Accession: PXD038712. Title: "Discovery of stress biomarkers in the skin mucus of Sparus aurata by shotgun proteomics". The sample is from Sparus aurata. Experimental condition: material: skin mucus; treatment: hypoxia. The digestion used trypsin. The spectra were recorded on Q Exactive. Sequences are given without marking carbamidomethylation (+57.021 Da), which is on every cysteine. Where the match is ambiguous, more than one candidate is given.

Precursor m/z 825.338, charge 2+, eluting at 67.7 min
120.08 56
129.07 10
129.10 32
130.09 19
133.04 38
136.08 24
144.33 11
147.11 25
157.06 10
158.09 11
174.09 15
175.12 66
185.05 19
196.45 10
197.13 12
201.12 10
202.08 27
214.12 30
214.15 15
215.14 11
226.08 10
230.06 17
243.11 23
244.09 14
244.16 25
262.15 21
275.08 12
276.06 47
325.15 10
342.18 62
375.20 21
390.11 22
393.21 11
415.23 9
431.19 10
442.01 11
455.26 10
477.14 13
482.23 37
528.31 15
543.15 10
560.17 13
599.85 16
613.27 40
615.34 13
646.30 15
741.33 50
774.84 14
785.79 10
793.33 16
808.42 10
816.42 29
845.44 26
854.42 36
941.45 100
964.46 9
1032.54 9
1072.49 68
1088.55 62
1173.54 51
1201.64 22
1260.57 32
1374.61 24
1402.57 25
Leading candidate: CDNSTMSLQMGYSR
Confidence in the match: 99%
Modifications: only the fixed ones
Elemental formula: C64H104N20O25S3
Calculated mass: 1648.6644 Da
Explained intensity: 48%
Order not shown by the fragments: C1-D2, G11-Y12
Fragment annotation:
a1: 133.04
imm. Y: 136.08
y1-17: 158.09
internal-NS-28: 174.09
y1: 175.12
internal-SL: 201.12
internal-NS: 202.08
y2: 262.15
b2: 276.06
b3: 390.11
b4: 477.14
y4: 482.23
b5-18: 560.17
y5: 613.27
y6: 741.33
y7: 854.42
y8: 941.45
y9: 1072.49
y10: 1173.54
y11: 1260.57
y12: 1374.61